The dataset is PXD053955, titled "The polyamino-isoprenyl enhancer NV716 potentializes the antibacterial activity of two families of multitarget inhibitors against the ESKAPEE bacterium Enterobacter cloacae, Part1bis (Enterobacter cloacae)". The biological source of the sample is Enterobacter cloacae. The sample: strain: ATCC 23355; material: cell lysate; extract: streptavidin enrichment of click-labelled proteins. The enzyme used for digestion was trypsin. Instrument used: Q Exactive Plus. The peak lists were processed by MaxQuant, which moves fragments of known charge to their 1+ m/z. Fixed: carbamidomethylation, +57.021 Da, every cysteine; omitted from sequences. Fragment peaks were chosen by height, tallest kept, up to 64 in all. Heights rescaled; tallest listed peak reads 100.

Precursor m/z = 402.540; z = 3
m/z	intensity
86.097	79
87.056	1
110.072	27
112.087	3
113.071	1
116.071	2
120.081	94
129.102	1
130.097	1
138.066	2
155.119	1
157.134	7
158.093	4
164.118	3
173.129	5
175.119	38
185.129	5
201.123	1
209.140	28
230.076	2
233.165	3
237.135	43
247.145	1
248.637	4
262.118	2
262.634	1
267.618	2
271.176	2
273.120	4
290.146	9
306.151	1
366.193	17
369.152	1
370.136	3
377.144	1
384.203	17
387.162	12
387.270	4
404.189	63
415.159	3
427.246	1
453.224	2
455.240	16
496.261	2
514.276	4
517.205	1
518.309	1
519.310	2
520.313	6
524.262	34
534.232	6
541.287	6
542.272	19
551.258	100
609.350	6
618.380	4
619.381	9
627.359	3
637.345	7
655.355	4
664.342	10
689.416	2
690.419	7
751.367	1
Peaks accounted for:
y1	175.119
y2	290.146
y3	404.189
y4	551.258
y5	664.342
y6	751.367
b2	237.135
b3	384.203
b4	455.240
b5	542.272
b6	655.355
y1-17	158.093
y2-17	273.120
y3-17	387.162
y4-17	534.232
y4-17^2	267.618
b3-18	366.193
b5-18	524.262
b5-18^2	262.634
b6-18	637.345
a2	209.140
a4	427.246
a5	514.276
a6	627.359
internal SL-28	173.129
internal SL	201.123
internal ND	230.076
internal VF	247.145
internal FN	262.118
internal FND	377.144
immonium L/I	86.097
immonium N	87.056
immonium H	110.072
immonium R-17	112.087
immonium F	120.081
Proposed sequence: HVFASLFNDR [0.99]
Chemical formula: C55H80N16O15 | Calculated mass: 1204.5989 Da | Explained intensity: 88% | Order taken from the database: H1-V2